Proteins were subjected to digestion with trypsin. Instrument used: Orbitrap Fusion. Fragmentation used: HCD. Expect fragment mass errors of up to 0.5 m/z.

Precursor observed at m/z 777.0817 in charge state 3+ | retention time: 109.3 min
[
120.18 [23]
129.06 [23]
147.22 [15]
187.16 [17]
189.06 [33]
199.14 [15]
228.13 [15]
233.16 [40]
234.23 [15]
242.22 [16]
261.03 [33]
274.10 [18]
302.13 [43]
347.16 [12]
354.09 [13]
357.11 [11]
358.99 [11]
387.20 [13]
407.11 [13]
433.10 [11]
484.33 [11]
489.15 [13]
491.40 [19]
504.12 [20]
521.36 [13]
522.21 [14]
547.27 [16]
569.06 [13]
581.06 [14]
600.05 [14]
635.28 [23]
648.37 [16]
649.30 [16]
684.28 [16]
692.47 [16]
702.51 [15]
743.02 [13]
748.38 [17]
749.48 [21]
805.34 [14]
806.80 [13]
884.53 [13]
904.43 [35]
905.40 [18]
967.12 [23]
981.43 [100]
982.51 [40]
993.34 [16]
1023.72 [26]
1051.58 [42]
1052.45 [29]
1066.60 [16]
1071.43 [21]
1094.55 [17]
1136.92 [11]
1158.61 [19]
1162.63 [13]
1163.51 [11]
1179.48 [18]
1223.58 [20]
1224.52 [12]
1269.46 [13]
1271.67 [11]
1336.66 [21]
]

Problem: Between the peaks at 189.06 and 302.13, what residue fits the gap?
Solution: Taking the difference yields 113.07, in agreement with leucine or isoleucine (L/I), residue mass 113.08.

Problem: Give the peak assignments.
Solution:
- 347.16: y3+ +ISK
- 547.27: y5+ +SI
- 684.28: y6+ +H
- 884.53: y8+ +TV
- 981.43: y9+ +P
- 491.40: y9++
- 1094.55: y10+ +I
- 1223.58: y11+ +E
- 1336.66: y12+ +L
- 489.15: y13+++ +Q
- 189.06: b2+ +MG
- 302.13: b3+ +I
- 993.34: b9+
- 274.10: a3+ or y5++
- 982.51: y9+ iso1
- 1224.52: y11+ iso1

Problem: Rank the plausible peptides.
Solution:
1. MGILGDMFQLEIPTVHSIISK - 99%

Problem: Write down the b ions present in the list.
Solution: b2, b3 and b9.

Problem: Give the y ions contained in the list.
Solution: y3, y5, y6, y8, y9, y10, y11, y12 and y13.